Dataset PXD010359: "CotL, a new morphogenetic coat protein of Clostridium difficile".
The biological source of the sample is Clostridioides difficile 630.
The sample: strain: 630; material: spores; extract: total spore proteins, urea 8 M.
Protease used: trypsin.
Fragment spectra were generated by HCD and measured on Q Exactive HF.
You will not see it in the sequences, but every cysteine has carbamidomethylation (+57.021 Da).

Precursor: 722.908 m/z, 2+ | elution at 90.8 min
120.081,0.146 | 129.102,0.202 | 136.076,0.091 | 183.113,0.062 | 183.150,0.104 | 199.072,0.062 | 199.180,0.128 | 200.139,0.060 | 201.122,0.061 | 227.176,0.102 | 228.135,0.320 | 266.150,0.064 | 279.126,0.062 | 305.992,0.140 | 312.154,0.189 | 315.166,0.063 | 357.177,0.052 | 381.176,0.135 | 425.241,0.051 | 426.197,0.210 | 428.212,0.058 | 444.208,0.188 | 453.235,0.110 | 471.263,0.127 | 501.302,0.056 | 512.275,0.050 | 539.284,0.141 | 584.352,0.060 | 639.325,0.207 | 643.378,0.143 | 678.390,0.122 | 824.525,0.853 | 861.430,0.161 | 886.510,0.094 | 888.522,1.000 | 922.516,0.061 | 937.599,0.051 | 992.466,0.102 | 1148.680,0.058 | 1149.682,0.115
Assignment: ESLNIPILM[Oxidation]LSAK
How sure: very likely, 90%
Matched intensity: 55%
Species: Clostridioides difficile
Order not fixed by the main ion series: E1-N4, P6-I7, L8-K13
Matched peaks:
  888.522 y8
  824.525 y8-CH4SO
  426.197 b4-H2O
  129.102 y1-H2O
  312.154 b3-H2O
  444.208 b4
  539.284 b5-H2O
  471.263 int PILM[Oxidation]
  678.390 y6
  315.166 int SLN
  199.072 b2-H2O
  201.122 y2-NH3
  200.139 y2-H2O
  501.302 y9 2+